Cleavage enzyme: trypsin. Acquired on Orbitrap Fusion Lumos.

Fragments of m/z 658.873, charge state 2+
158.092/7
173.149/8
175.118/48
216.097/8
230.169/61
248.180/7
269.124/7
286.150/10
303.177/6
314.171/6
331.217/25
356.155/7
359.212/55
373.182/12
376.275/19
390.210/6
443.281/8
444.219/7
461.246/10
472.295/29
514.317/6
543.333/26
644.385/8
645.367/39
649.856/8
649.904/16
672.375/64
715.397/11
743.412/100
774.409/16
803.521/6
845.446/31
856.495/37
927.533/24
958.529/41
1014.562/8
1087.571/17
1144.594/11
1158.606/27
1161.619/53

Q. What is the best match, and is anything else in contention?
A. [+229.1629]-ELAEAIASQR (99%)

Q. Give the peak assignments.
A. 175.118: y1, 303.177: y2, 390.210: y3, 461.246: y4, 645.367: y6, 774.409: y7, 845.446: y8, 958.529: y9, 359.212: b1, 472.295: b2, 543.333: b3, 672.375: b4, 743.412: b5, 856.495: b6, 927.533: b7, 1014.562: b8, 158.092: y1-NH3, 286.150: y2-NH3, 373.182: y3-NH3, 444.219: y4-NH3, 331.217: a1, 216.097: int(SQ), 314.171: int(LAE), 230.169: whole tag